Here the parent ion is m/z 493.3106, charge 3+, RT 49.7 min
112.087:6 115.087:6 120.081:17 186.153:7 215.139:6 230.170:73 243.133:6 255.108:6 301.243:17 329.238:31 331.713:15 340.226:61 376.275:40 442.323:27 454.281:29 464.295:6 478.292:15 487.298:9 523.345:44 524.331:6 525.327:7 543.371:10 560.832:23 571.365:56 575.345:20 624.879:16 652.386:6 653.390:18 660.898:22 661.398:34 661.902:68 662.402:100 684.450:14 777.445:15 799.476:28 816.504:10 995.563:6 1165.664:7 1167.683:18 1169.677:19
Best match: (+229.16)-VLELDRFK(+229.16)
Estimated probability: 0.99
Modified residues: a TMT 6/10/11-plex tag on the N-terminus and a TMT 6/10/11-plex tag on K8
Backbone bonds with an ion: 7 of 7
Measured neutral mass: 1476.910 Da
Stretches of unproven order: none
Assigned peaks:
112.087 6 imm R-NH3
115.087 6 n/a
120.081 17 imm F
186.153 7 n/a
215.139 6 LE-CO internal
230.170 73 intact tag
243.133 6 LE internal
255.108 6 n/a
301.243 17 a1
329.238 31 b1
331.713 15 y3-NH3^2
340.226 61 y3^2
376.275 40 y1
442.323 27 b2
454.281 29 y5^2
464.295 6 n/a
478.292 15 b6^2
487.298 9 n/a
523.345 44 y2
524.331 6 n/a
525.327 7 n/a
543.371 10 a3
560.832 23 n/a
571.365 56 b3
575.345 20 y7^2
624.879 16 n/a
652.386 6 n/a
653.390 18 n/a
660.898 22 n/a
661.398 34 n/a
661.902 68 n/a
662.402 100 n/a
684.450 14 b4
777.445 15 y4-NH3
799.476 28 b5
816.504 10 n/a
995.563 6 n/a
1165.664 7 n/a
1167.683 18 n/a
1169.677 19 n/a

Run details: Sample origin: Rattus norvegicus. Digest: trypsin. The fragmentation method was HCD, and the measurements were made on Q Exactive.